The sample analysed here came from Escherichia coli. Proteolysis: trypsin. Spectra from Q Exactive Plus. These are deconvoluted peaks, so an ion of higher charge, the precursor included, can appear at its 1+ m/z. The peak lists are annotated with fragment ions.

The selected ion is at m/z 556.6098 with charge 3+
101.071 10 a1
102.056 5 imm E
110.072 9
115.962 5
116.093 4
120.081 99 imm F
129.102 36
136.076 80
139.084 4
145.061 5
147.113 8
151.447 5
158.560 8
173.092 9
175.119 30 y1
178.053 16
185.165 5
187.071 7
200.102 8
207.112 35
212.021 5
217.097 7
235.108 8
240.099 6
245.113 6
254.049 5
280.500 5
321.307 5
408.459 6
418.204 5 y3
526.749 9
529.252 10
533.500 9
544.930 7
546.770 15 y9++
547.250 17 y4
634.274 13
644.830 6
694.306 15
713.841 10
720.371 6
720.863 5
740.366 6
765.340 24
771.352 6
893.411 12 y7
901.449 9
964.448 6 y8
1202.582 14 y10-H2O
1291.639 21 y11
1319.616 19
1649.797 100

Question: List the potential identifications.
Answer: QTFAQKAQAFEQDR
Est. probability: 99%

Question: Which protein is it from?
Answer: Chaperone protein Skp (skp, P0AEU9), residues 92 to 105.

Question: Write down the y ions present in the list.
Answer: y1, y3, y4, y7, y8, y9 and y11.

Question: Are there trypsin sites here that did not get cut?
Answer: Yes, 1; the enzyme did not cut after K6.

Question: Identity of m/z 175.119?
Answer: The peak at m/z 175.119 is the ion y1, which here means the last residue (R), charge 1+.